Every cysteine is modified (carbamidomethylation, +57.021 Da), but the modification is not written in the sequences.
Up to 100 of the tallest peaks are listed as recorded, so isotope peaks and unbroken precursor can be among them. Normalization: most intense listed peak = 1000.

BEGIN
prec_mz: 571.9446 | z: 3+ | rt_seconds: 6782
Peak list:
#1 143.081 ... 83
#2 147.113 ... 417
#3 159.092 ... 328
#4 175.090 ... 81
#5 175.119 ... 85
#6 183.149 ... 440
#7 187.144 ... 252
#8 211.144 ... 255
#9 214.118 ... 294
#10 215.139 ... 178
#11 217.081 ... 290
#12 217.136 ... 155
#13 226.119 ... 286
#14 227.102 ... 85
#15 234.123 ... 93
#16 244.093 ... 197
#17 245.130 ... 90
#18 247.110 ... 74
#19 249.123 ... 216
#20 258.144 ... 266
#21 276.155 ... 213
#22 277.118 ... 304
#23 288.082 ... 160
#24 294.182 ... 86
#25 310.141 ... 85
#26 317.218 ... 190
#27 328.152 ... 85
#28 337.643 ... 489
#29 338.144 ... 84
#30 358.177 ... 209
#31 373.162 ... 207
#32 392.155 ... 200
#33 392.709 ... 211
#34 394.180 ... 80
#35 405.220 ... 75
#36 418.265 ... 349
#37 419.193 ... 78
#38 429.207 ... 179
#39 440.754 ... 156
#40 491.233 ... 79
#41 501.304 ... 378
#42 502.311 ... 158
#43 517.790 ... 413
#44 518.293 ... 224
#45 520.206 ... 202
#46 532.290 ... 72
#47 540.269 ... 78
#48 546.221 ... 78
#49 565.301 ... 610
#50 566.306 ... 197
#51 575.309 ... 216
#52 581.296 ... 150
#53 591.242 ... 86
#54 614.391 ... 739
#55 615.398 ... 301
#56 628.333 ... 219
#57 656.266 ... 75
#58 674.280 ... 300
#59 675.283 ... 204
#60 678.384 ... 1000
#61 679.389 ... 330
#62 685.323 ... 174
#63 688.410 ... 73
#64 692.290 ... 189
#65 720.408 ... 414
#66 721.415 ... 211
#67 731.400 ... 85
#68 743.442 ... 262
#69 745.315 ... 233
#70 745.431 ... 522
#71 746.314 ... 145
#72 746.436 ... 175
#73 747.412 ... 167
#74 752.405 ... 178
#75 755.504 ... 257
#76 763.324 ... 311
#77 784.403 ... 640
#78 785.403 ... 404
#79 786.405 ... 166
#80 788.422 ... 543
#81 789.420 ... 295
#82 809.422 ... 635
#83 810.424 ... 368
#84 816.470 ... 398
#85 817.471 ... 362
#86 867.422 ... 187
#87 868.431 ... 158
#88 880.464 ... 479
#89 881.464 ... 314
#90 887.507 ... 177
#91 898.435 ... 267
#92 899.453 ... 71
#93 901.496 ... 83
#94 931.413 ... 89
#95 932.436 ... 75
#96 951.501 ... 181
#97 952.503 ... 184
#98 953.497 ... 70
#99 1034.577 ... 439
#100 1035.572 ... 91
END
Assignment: FEDQATAAAMLM[Oxidation]TGIK [very strong]
PTMs: oxidation on M12
Molecular formula: C73H120N18O25S2
Monoisotopic mass: 1712.8113 Da
Error: +0.4 ppm
Intensity explained: 47%
Cleavages seen: 12 of 15
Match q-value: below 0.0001
Residues whose order the peaks leave open: F1-E2, D3-Q4, G14-I15
Interpreted peaks: 147.113 = y1 | 214.118 = int(AAA) | 249.123 = a2 | 277.118 = b2 | 317.218 = y3 | 405.220 = y7^2 | 418.265 = y4 | 419.193 = int(LM[Oxidation]TG) | 501.304 = y5-CH4SO | 502.311 = y5-CH4SO iso1 | 520.206 = b4 | 565.301 = y5 | 566.306 = y5 iso1 | 591.242 = b5 | 614.391 = y6-CH4SO | 615.398 = y6-CH4SO iso1 | 674.280 = b6-H2O | 675.283 = b6-H2O iso1 | 678.384 = y6 | 679.389 = y6 iso1 | 692.290 = b6 | 745.315 = b7-H2O | 745.431 = y7-CH4SO | 746.314 = b7-H2O iso1 | 746.436 = y7-CH4SO iso1 | 763.324 = b7 | 809.422 = y7 | 810.424 = y7 iso1 | 816.470 = y8-CH4SO | 817.471 = y8-CH4SO iso1 | 880.464 = y8 | 881.464 = y8 iso1 | 887.507 = y9-CH4SO | 951.501 = y9 | 952.503 = y9 iso1

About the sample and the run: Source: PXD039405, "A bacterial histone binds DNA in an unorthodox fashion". Experimental condition: organism: Bdellovibrio bacteriovorus; material: cells; extract: whole cell extract; method: Q Exactive, HCD, 120 min gradient. Digestion was done with trypsin. The data were collected using HCD fragmentation.